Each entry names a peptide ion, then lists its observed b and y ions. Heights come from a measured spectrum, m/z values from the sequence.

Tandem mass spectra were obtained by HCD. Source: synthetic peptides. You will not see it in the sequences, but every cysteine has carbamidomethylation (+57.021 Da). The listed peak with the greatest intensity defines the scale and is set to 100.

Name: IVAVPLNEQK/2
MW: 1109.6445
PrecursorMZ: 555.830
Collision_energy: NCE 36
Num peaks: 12
147.113 1 y1
213.160 63 b2
275.171 6 y2
284.197 49 b3
364.701 7 y6^2
404.214 5 y3
518.257 15 y4
631.341 6 y5
728.394 100 y6
827.462 7 y7
898.499 19 y8
997.568 3 y9

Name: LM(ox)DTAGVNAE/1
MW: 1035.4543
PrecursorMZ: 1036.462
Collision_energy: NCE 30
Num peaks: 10
261.127 80 b2
333.140 37 y3
376.154 100 b3
477.201 81 b4
548.238 63 b5
560.267 22 y6
605.260 59 b6
704.328 70 b7
818.371 35 b8
889.408 57 b9

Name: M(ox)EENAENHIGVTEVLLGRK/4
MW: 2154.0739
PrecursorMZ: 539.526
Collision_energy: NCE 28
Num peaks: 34
147.113 8 y1
237.163 13 y4^2
277.085 21 b2
293.705 25 y5^2
343.240 21 y6^2
360.235 57 y3
406.128 11 b3
441.270 6 y12^3
458.285 9 y8^2
473.319 100 y4
479.284 19 y13^3
486.180 11 b8^2
536.330 49 y10^2
542.722 4 b9^2
545.977 17 y15^3
571.233 2 b10^2
583.992 26 y16^3
586.404 68 y5
591.208 6 b5
592.872 23 y11^2
620.767 9 b11^2
627.006 34 y17^3
661.401 6 y12^2
670.020 8 y18^3
671.291 8 b12^2
685.472 19 y6
718.423 8 y13^2
735.812 32 b13^2
782.944 4 y14^2
785.346 15 b14^2
814.515 8 y7
818.462 9 y15^2
875.484 2 y16^2
915.562 6 y8

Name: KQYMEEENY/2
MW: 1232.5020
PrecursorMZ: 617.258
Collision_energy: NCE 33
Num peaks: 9
182.081 100 y1
257.161 18 b2
296.124 32 y2
420.224 35 b3
551.265 42 b4
680.307 51 b5
809.350 69 b6
938.392 47 b7
1052.435 24 b8

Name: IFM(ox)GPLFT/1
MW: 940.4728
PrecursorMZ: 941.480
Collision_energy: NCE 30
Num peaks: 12
120.066 3 y1
261.160 45 b2
267.134 55 y2
408.195 43 b3
465.217 29 b4
477.271 83 y4
534.292 89 y5
562.269 100 b5
675.353 44 b6
681.328 40 y6
822.422 27 b7
828.396 16 y7

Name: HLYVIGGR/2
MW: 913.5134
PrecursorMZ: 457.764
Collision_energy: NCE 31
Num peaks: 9
175.119 6 y1
251.150 47 b2
289.162 5 y3
402.246 10 y4
414.214 5 b3
501.314 17 y5
513.282 3 b4
664.378 100 y6
777.462 44 y7

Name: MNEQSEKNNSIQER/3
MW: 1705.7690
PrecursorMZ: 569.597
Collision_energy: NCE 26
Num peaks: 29
175.119 4 y1
246.091 31 b2
273.156 2 y4^2
304.162 4 y2
316.672 1 y5^2
373.693 1 y6^2
375.133 15 b3
432.220 32 y3
481.206 1 b8^2
494.762 9 y8^2
503.192 5 b4
538.227 5 b9^2
545.304 25 y4
559.283 8 y9^2
581.743 6 b10^2
590.224 2 b5
602.799 50 y10^2
632.336 21 y5
666.829 38 y11^2
719.266 2 b6
731.350 95 y12^2
746.379 8 y6
788.372 100 y13^2
847.361 2 b7
860.422 10 y7
961.404 1 b8
988.517 2 y8
1162.479 2 b10
1204.592 2 y10

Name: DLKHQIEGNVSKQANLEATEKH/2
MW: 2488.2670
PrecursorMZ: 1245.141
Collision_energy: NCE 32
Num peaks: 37
156.077 100 y1
284.172 41 y2
357.213 5 b3
413.214 26 y3
494.272 21 b4
514.262 31 y4
585.299 46 y5
622.331 72 b5
714.342 28 y6
735.415 69 b6
739.392 3 b13^2
774.910 5 b14^2
827.426 13 y7
831.932 8 b15^2
864.457 49 b7
888.474 8 b16^2
921.479 13 b8
934.479 3 y17^2
941.469 18 y8
952.995 13 b17^2
988.513 10 b18^2
998.508 8 y18^2
1012.506 21 y9
1035.522 18 b9
1039.037 10 b19^2
1067.038 49 y19^2
1103.559 18 b20^2
1131.085 10 y20^2
1134.590 28 b10
1140.564 15 y10
1167.606 46 b21^2
1187.627 18 y21^2
1221.622 10 b11
1268.659 8 y11
1349.717 10 b12
1355.691 15 y12
1477.776 3 b13

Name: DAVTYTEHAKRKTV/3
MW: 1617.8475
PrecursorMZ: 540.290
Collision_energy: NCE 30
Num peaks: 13
187.071 21 b2
286.140 6 b3
387.187 2 b4
420.264 3 y7^2
484.785 2 y8^2
503.330 1 y4
535.309 9 y9^2
616.841 27 y10^2
631.425 1 y5
667.365 100 y11^2
702.462 2 y6
716.899 39 y12^2
839.521 2 y7

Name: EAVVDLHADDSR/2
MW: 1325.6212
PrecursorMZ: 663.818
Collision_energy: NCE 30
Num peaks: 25
175.119 11 y1
201.087 59 b2
262.151 96 y2
300.155 53 b3
350.654 17 y6^2
377.178 22 y3
399.224 6 b4
407.196 15 y7^2
464.710 22 y8^2
492.205 16 y4
514.251 57 b5
563.242 54 y5
563.778 34 y10^2
599.297 15 y11^2
627.335 8 b6
700.301 83 y6
764.394 9 b7
813.385 48 y7
835.431 3 b8
928.412 100 y8
950.458 4 b9
1027.480 65 y9
1065.485 24 b10
1126.549 14 y10
1197.586 3 y11

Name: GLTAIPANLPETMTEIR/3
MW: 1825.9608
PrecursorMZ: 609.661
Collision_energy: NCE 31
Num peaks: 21
171.113 13 b2
175.119 8 y1
272.160 19 b3
288.203 22 y2
343.198 34 b4
456.282 13 b5
488.742 15 y8^2
518.293 3 y4
545.284 3 y9^2
649.334 7 y5
686.350 17 y12^2
738.414 6 b8
742.893 4 y13^2
750.381 20 y6
851.499 4 b9
879.424 11 y7
976.477 100 y8
1089.561 7 y9
1203.604 6 y10
1274.641 3 y11
1371.694 5 y12